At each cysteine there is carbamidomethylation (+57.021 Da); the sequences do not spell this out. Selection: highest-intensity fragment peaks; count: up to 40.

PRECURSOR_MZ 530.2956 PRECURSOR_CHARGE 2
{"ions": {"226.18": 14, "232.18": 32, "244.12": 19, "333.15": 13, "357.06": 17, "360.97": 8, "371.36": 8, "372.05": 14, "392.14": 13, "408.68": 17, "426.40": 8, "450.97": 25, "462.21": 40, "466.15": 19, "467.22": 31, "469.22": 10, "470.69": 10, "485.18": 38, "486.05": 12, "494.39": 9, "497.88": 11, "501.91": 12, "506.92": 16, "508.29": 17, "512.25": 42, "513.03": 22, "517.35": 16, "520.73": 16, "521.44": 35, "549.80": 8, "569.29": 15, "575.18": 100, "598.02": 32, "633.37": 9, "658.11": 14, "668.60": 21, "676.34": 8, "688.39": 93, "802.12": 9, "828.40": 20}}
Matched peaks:
232.18	y2
360.97	y3
462.21	y4
575.18	y5
688.39	y6
408.68	y7²⁺
501.91	y9²⁺
244.12	b3
372.05	b4
485.18	b5
828.40	b8
226.18	b3-H2O
467.22	b5-H2O
521.44	prec-H2O²⁺
486.05	b5 isotope
Putative IDs:
- GADKLITEGR - very high
Molecular formula: C44H78N14O16 | Theoretical neutral mass: 1058.5720 Da | Precursor error: +4.4 ppm | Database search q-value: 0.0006

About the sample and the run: Sampled organism(s): Trichococcus patagoniensis. The sample: strain: DSM 18806T; material: cells; treatment: growth at 30 °C; extract: French press lysate, in-gel tryptic digest; fraction: gel slice c. Digestion was done with trypsin. Acquired on LTQ Orbitrap with CID. Fragment tolerance: 0.5 m/z.